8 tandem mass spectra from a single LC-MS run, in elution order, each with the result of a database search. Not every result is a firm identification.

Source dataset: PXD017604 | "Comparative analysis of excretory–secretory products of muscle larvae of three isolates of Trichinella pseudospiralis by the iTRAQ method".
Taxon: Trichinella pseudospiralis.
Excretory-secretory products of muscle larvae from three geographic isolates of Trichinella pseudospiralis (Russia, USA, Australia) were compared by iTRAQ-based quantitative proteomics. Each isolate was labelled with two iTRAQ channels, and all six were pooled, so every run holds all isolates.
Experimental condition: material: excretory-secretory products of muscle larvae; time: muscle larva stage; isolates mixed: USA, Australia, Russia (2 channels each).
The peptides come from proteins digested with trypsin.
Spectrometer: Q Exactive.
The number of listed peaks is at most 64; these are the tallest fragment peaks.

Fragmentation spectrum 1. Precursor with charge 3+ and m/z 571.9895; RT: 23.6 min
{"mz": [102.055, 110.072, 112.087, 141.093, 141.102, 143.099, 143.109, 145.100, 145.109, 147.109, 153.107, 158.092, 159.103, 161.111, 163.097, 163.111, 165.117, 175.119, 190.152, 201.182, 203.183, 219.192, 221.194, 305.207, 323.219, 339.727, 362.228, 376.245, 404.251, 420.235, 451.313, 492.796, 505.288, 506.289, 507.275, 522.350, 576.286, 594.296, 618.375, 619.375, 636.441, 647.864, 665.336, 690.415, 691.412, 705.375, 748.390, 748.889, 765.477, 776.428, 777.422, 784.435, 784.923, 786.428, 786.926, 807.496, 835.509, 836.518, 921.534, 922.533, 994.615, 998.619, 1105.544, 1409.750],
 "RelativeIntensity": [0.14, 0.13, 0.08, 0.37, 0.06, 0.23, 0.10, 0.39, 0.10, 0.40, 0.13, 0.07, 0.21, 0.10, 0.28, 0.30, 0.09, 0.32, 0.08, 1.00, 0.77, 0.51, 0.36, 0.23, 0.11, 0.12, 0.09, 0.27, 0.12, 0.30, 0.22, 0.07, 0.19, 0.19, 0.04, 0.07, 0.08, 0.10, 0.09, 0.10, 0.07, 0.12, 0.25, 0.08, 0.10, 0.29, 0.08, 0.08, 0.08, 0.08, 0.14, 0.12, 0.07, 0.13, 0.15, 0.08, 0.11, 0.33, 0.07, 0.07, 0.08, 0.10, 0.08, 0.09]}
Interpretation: [iTRAQ8plex]-DSSALEEAK[iTRAQ8plex]R
Match confidence: 0.90
Backbone bonds with an ion: 7 of 9
Neutral mass: 1712.947 Da
Fragment ions: 102.055 Imm-E; 112.087 Imm-R-NH3; 158.092 y1-NH3; 175.119 y1; 339.727 y3^2; 404.251 y4^2; 420.235 b1; 507.275 b2; 576.286 b3-H2O; 594.296 b3; 647.864 y9^2; 665.336 b4; 807.496 y4

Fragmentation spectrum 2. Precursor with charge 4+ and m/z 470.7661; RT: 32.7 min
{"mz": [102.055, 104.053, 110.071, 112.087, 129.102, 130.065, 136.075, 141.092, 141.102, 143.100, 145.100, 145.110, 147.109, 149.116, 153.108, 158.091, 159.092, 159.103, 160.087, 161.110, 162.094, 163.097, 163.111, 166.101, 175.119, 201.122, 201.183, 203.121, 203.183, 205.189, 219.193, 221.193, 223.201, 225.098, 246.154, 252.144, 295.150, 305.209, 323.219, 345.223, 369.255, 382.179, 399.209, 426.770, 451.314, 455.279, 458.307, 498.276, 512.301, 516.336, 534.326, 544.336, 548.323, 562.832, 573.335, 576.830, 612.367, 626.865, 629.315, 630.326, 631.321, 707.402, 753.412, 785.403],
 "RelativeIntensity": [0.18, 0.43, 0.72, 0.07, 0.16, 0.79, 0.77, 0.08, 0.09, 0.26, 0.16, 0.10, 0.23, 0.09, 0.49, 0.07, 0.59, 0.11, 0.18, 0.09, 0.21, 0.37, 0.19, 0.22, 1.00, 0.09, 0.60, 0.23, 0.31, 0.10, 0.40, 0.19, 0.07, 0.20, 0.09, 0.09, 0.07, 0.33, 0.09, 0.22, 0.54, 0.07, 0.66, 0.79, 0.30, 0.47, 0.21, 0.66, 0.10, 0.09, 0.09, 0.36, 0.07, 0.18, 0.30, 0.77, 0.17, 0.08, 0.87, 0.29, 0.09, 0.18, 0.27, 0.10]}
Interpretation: [iTRAQ8plex]-K[iTRAQ8plex]N[Deamidated]GWGVMVSHR
Match confidence: 0.99
Backbone bonds with an ion: 9 of 10
Protein: Enolase (enol-1, A0A0V1F7F2)
Neutral mass: 1879.035 Da
Fragment ions: 104.053 Imm-M; 110.071 Imm-H; 112.087 Imm-R-NH3; 158.091 y1-NH3; 159.092 Imm-W; 175.119 y1; 225.098 internal SH; 295.150 y2-NH3; 305.209 whole tag; 369.255 b1^2; 382.179 y3-NH3; 399.209 y3; 426.770 b2^2; 455.279 b3^2; 498.276 y4; 548.323 b4^2; 576.830 b5^2; 629.315 y5; 785.403 y7

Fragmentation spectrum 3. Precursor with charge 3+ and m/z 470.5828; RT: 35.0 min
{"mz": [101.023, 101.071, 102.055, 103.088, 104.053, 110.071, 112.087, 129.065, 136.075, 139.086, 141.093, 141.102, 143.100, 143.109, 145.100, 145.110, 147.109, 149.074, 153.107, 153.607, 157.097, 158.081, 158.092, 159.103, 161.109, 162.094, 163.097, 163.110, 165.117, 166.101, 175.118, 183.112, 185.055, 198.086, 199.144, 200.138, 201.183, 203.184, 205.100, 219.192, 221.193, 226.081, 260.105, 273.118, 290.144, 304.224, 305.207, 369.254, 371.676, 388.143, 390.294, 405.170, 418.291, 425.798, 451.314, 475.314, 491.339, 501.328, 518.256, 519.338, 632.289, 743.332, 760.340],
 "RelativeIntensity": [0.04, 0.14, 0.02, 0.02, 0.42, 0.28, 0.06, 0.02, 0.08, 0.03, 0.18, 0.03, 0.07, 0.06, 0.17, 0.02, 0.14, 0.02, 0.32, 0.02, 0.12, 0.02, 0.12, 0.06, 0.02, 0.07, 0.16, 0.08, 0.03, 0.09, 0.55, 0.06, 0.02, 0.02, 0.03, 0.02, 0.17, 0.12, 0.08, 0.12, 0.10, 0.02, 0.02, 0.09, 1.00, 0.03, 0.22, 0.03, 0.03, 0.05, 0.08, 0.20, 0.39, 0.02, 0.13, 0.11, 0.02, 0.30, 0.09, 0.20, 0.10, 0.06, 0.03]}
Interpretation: [iTRAQ8plex]-ITMQNLN[Deamidated]DR
Match confidence: 0.50
Close rivals: [iTRAQ8plex]-LTMQNLN[Deamidated]DR - 0.50
Neutral mass: 1408.727 Da
Fragment ions, assuming the first: 101.071 Imm-Q; 104.053 Imm-M; 112.087 Imm-R-NH3; 158.092 y1-NH3; 175.118 y1; 260.105 internal MQ; 273.118 y2-NH3; 290.144 y2; 371.676 y6-H2O^2; 388.143 y3-NH3; 390.294 a1; 405.170 y3; 418.291 b1; 491.339 a2; 501.328 b2-H2O; 518.256 y4; 519.338 b2; 632.289 y5; 743.332 y6-NH3; 760.340 y6

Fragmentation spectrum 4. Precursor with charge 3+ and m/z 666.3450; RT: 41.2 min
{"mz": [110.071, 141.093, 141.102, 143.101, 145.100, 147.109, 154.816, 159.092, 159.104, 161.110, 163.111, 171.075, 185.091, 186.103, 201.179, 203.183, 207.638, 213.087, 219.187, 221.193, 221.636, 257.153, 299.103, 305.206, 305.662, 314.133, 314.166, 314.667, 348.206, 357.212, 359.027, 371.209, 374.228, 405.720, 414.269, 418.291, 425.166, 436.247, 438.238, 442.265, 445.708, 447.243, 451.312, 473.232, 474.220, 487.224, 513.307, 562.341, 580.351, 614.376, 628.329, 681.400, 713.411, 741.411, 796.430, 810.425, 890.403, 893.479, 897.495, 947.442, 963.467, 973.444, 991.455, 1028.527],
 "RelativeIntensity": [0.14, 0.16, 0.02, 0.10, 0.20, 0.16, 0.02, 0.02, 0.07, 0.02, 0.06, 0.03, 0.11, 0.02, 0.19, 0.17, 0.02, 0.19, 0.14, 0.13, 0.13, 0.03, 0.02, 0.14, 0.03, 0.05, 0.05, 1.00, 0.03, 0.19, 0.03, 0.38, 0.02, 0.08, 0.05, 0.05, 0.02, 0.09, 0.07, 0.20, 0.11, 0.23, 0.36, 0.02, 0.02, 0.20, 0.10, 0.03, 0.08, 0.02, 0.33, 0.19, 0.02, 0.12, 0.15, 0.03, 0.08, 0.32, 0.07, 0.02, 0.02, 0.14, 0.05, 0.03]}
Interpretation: [iTRAQ8plex]-HADIC[Methylthio]TLPDTEK[iTRAQ8plex]
Match confidence: 0.99
Backbone bonds with an ion: 11 of 11
Protein: Albumin (ALB, P02769)
Neutral mass: 1996.013 Da
Fragment ions: 110.071 Imm-H; 221.636 b1^2; 257.153 b2^2; 305.662 b3-H2O^2; 314.133 internal PDT; 314.667 b3^2; 371.209 b4^2; 414.269 a1; 438.238 y5-H2O^2; 442.265 b1; 445.708 b5^2; 447.243 y5^2; 451.312 y1; 487.224 b6-H2O^2; 513.307 b2; 562.341 y2-H2O; 580.351 y2; 628.329 b3; 681.400 y3; 713.411 a4; 741.411 b4; 796.430 y4; 890.403 b5; 893.479 y5; 973.444 b6-H2O; 991.455 b6

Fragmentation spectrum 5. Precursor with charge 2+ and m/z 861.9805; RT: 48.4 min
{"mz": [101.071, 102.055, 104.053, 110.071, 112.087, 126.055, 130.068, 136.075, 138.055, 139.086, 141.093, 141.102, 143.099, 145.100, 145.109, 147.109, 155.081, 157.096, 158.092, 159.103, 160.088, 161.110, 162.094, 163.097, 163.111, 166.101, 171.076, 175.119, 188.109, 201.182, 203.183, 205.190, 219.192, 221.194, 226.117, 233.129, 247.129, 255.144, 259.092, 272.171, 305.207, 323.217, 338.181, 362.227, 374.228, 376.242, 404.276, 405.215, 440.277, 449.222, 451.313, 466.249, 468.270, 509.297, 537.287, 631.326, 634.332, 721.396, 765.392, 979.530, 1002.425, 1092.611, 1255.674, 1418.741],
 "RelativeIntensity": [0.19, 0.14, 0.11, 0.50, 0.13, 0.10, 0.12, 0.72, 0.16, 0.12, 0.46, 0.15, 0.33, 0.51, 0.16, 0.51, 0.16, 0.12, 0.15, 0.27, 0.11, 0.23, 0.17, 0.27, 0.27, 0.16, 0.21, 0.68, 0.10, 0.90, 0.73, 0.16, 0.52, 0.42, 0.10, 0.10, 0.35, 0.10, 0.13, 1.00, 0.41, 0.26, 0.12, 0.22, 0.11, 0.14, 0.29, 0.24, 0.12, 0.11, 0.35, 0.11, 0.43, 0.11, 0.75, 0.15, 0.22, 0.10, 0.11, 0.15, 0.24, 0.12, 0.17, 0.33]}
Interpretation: [iTRAQ8plex]-YYITIIDAPGHR
Match confidence: 0.99
Backbone bonds with an ion: 7 of 11
Neutral mass: 1721.946 Da
Fragment ions: 110.071 Imm-H; 112.087 Imm-R-NH3; 136.075 Imm-Y; 158.092 y1-NH3; 175.119 y1; 226.117 internal APG; 440.277 a1; 449.222 y4-NH3; 466.249 y4; 468.270 b1; 537.287 y5; 765.392 y7; 979.530 y9; 1092.611 y10; 1255.674 y11

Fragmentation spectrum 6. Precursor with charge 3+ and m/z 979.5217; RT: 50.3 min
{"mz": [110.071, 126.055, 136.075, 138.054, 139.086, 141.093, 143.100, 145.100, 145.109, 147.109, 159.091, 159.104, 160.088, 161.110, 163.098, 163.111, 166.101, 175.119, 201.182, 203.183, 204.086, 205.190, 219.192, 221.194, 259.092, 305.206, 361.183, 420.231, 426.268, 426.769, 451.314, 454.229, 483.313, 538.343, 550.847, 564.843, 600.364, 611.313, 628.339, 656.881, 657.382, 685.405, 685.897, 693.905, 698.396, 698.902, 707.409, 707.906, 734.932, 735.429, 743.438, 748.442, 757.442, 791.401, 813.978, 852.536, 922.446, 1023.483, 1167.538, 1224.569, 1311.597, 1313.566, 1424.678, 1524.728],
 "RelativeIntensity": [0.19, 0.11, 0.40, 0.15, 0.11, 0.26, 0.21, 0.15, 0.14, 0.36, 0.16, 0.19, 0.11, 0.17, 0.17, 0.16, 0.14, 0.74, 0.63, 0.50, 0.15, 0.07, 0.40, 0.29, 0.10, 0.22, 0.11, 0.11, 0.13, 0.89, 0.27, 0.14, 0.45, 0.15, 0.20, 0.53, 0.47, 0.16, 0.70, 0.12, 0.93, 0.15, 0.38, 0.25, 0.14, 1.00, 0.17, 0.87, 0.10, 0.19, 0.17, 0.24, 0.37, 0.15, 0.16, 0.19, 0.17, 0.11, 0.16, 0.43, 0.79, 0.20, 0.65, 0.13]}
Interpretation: [iTRAQ8plex]-K[iTRAQ8plex]DLYANTVLSGGTTMFPGIADR isolated at M+1
Match confidence: 0.90
Backbone bonds with an ion: 11 of 21
Protein: Actin-2 (T4E_70, A0A0V0XD99)
Neutral mass: 2935.543 Da (M+1 peak)
Fragment ions: 136.075 Imm-Y; 175.119 y1; 361.183 y3; 426.769 b2^2; 454.229 internal PGIAD; 483.313 b3^2; 564.843 b4^2; 600.364 b5^2; 611.313 y6-NH3; 628.339 y6; 657.382 b6^2; 698.902 b7-H2O^2; 707.906 b7^2; 748.442 b8-H2O^2; 757.442 b8^2; 813.978 b9^2; 852.536 b2

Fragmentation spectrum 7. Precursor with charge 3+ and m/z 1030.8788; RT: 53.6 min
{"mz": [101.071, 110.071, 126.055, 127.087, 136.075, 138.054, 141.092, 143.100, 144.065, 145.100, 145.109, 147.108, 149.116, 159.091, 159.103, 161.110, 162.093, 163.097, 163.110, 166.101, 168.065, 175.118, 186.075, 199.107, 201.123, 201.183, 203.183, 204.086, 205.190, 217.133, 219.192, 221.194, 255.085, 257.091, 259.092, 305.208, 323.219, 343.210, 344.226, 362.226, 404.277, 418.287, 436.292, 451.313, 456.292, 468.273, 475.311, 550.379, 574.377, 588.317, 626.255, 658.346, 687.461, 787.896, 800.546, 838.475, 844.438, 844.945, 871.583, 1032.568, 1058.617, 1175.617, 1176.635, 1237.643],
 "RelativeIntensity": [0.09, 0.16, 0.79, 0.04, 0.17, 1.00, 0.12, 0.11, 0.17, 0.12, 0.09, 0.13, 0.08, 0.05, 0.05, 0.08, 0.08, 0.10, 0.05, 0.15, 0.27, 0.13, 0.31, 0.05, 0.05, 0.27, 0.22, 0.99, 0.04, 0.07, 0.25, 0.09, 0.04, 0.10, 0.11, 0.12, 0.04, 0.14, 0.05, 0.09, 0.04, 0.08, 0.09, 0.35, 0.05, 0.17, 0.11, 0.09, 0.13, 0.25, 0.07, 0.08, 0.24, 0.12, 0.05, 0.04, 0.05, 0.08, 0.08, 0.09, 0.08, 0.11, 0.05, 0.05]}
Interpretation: [iTRAQ8plex]-GLVLIAFSQYLQQC[Methylthio]PFDEHVK[iTRAQ8plex] isolated at M+1
Match confidence: 0.35
Close rivals: [iTRAQ8plex]-GLVLIAFSQYLQ[Deamidated]QC[Methylthio]PFDEHVK[iTRAQ8plex] - 0.20; [iTRAQ8plex]-GLVLIAFSQ[Deamidated]YLQQC[Methylthio]PFDEHVK[iTRAQ8plex] - 0.20; [iTRAQ8plex]-GLVLIAFSQYLQQ[Deamidated]C[Methylthio]PFDEHVK[iTRAQ8plex] - 0.15
Protein: Albumin (ALB, P02769)
Neutral mass: 3089.615 Da (M+1 peak)
Fragment ions, assuming the first: 101.071 Imm-Q; 110.071 Imm-H; 136.075 Imm-Y; 305.208 whole tag; 344.226 y3^2; 362.226 b1; 451.313 y1; 475.311 b2; 550.379 y2; 574.377 b3; 588.317 y7^2; 687.461 b4; 800.546 b5; 871.583 b6; 1175.617 y7

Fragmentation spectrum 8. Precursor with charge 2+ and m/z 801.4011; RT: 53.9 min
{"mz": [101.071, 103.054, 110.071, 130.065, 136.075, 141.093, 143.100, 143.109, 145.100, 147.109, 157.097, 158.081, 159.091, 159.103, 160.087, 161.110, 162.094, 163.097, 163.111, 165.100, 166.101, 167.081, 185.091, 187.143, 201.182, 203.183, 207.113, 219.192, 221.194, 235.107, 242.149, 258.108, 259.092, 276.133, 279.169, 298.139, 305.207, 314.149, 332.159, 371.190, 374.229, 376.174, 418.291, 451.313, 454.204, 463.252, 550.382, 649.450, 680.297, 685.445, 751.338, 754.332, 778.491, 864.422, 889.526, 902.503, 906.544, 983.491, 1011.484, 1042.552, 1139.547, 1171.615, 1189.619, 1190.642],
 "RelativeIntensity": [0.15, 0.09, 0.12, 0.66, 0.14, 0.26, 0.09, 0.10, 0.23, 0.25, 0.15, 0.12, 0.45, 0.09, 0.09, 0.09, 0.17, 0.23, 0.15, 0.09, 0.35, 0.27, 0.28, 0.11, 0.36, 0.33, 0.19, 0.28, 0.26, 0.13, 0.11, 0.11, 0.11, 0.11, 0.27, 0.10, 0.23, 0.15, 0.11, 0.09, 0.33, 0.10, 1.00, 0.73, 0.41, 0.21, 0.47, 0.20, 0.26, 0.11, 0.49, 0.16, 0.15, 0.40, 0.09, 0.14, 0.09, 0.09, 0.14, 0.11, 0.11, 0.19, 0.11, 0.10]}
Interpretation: [iTRAQ8plex]-C[Methylthio]PEALFQPSFL
Match confidence: 0.99
Backbone bonds with an ion: 7 of 10
Neutral mass: 1600.788 Da
Fragment ions: 101.071 Imm-Q; 279.169 y2; 454.204 b1; 463.252 y4; 680.297 b3; 751.338 b4; 864.422 b5; 983.491 a6; 1011.484 b6; 1139.547 b7